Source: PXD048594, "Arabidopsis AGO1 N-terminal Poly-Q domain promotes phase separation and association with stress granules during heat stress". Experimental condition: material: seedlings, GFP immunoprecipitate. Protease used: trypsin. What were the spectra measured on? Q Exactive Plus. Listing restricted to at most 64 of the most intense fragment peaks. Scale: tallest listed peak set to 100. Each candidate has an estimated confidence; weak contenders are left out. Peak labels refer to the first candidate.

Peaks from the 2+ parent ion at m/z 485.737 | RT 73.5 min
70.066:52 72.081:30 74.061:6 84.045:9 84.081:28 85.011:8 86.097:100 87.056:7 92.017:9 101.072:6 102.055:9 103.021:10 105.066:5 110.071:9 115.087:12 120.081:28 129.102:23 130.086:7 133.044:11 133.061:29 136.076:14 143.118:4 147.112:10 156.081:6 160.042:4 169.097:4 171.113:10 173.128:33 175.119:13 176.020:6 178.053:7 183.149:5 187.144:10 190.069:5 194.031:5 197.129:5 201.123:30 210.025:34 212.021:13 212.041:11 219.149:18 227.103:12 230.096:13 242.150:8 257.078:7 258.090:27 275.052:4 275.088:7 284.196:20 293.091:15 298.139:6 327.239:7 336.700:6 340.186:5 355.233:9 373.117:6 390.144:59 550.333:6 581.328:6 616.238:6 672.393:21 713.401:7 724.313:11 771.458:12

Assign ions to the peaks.
133.061 y1 +N; 293.091 y2 +C(cam); 390.144 y3 +P; 616.238 y5 +PE; 171.113 b2 +IG; 284.196 b3 +I; 355.233 b4 +A; 581.328 b6 +PE; 373.117 y3-NH3; 143.118 a2; 327.239 a4; 242.150 internal GIA; 298.139 internal APE; 70.066 imm. P; 84.045 imm. E-H2O; 86.097 imm. L/I; 87.056 imm. N; 102.055 imm. E; 133.044 imm. C(cam)

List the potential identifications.
IGIAPEPC(cam)N
Assignment confidence: 99%
Also possible: none in contention

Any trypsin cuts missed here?
None.

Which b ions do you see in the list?
b2, b3, b4 and b6.

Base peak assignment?
The peak at m/z 86.097 belongs to imm. L/I, i.e. the immonium ion of leucine or isoleucine.